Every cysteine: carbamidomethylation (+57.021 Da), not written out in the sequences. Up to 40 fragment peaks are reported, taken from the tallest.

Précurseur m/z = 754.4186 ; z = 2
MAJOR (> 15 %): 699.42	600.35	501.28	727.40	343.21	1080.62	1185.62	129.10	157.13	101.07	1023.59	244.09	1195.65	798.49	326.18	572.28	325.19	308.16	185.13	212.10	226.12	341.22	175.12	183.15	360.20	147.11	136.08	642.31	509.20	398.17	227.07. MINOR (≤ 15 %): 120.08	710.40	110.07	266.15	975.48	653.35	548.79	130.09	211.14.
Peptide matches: {"ALQDGPQVVVGTPGR(me)": "65%"}
Peak labels: immonium Q (101.07); a(2) (157.13); b(2) (185.13); int(PQ) (226.12); int(QD) (244.09); int(PQV) (325.19); y(3)-NH3 (326.18); y(3) (343.21); int(QDGP) (398.17); y(5) (501.28); y(6) (600.35); y(13)-H2O 2+ (653.35); y(7) (699.42); y(8) (798.49); y(10) (1023.59); y(11) (1080.62); y(12) (1195.65)

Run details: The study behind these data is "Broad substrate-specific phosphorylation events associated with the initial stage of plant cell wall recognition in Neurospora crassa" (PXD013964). In terms of species, the sample is from Neurospora crassa. The peptides come from proteins digested with trypsin. The instrument in this experiment was Q Exactive.